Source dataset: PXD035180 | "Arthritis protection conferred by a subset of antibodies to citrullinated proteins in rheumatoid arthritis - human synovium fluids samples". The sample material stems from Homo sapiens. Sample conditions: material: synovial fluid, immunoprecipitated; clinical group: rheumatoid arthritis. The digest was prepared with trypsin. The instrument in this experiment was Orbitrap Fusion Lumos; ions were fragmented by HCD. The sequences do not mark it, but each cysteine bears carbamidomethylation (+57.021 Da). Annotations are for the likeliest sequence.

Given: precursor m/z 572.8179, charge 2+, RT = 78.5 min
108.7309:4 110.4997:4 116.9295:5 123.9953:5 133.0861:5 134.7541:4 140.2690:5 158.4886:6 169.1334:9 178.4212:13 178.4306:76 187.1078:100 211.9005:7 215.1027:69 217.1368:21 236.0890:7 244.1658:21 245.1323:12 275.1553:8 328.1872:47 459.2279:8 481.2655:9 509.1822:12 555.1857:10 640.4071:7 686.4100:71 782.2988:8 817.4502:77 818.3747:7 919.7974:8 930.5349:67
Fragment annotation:
a2 187.11
b2 215.10
internal-LM-CO 217.14
y2 244.17
internal-LM 245.13
b3 328.19
b4 459.23
y6 686.41
y7 817.45
y8 930.53
Best match: DVLMIS[+27.9949]LTPK
Assignment confidence: 25%
Could also be: DVLMISLT[+27.9949]PK (15%); anything else (60%)
Positional isomers that this scan does not fully resolve.
Precursor neutral mass: 1143.621 Da